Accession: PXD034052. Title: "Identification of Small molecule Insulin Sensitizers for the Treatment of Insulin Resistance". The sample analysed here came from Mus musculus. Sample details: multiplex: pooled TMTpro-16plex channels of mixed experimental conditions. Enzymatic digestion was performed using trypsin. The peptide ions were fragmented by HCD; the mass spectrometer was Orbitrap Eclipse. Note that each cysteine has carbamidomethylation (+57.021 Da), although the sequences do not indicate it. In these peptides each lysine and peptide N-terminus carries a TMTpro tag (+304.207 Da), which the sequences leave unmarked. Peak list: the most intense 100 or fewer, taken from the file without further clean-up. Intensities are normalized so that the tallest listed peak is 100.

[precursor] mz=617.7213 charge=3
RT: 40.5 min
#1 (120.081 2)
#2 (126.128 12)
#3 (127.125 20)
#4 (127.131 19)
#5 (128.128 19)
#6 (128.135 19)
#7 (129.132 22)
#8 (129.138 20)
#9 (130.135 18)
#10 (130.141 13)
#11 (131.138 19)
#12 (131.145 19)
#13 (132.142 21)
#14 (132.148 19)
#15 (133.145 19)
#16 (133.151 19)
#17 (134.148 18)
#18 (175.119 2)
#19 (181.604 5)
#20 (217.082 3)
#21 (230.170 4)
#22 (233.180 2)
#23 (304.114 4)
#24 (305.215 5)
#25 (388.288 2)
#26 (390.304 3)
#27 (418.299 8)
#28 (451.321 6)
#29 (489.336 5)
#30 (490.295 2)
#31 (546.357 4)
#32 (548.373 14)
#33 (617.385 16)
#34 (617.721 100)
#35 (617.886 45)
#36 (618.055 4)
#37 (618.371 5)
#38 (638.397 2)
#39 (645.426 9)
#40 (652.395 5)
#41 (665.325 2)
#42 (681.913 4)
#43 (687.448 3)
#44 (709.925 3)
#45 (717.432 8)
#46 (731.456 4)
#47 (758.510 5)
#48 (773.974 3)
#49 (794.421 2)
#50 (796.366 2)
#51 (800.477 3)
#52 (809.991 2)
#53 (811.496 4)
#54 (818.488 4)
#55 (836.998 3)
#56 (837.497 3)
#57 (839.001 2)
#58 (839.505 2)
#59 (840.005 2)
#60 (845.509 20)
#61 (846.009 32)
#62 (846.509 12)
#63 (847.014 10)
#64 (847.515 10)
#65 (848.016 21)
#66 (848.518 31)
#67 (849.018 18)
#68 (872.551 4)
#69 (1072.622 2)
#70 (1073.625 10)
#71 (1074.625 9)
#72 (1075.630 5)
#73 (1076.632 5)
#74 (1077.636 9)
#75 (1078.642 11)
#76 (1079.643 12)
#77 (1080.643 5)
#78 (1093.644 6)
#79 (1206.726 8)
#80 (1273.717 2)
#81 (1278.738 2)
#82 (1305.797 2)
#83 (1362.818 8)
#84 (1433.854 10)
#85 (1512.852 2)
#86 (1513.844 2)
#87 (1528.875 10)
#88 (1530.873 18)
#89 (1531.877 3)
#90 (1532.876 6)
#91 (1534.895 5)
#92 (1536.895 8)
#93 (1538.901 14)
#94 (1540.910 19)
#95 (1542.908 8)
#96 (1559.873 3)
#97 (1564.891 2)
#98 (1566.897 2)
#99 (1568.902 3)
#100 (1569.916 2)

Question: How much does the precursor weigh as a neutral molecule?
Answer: Take the m/z, subtract 1.00728, multiply what remains by 3, and you get 1850.142 Da.

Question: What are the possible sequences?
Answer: LAGVINFQRPK
Probability: 0.99
Could also be: none close

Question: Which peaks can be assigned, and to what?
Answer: 617.721 p^3+ | 129.132 reporter | 132.142 reporter | 127.125 reporter | 129.138 reporter | 133.145 reporter | 133.151 reporter | 131.138 reporter | 131.145 reporter | 132.148 reporter | 128.135 reporter | 128.128 reporter | 127.131 reporter | 130.135 reporter | 134.148 reporter | 548.373 y2 | 130.141 reporter | 126.128 reporter | 1433.854 y10 | 645.426 b4 | 1206.726 y7 | 717.432 y10^2+ | 418.299 b1 | 1362.818 y9 | 451.321 y1 | 1093.644 y6 | 758.510 b5 | 652.395 b9^2+ | 305.215 cleaved tag | 489.336 b2 | 618.055 p^3+ iso1 | 546.357 b3 | 681.913 y9^2+ | 872.551 b6 | 687.448 y3-NH3 | 390.304 a1 | 120.081 immonium F | 1305.797 y8